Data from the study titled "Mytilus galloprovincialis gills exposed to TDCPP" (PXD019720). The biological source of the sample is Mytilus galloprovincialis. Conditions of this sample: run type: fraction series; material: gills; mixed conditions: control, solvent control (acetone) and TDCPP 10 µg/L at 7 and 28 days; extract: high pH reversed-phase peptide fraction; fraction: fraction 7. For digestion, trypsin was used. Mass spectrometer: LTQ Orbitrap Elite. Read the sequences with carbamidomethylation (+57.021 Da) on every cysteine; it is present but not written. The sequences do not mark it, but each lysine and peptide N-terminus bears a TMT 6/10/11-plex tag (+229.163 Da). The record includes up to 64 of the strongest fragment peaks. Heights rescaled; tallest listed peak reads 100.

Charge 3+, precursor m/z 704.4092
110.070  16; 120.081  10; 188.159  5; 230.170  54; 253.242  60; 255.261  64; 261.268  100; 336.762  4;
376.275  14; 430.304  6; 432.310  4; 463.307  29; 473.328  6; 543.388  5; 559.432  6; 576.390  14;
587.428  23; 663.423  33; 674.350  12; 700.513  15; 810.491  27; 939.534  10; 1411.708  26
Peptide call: KIPCSQEFSLSK (0.99)
PTMs: only the fixed ones
Molecular formula: C86[13C]12H162N19[15N]3O26S
Monoisotopic mass: 2110.2065 Da
Precursor error: -0.3 ppm
Share of listed intensity explained: 48%
From protein: Dynein axonemal heavy chain 7 (MGAL_10B016039, A0A8B6FCI2)
Organism: Mytilus galloprovincialis
Neutral mass: 2110.206 Da
Assigned peaks: [(120.08, "imm. F"), (230.17, "whole tag"), (376.28, "y1"), (463.31, "y2"), (559.43, "a1"), (576.39, "y3"), (587.43, "b1"), (663.42, "y4"), (700.51, "b2"), (810.49, "y5"), (939.53, "y6"), (1411.71, "y10")]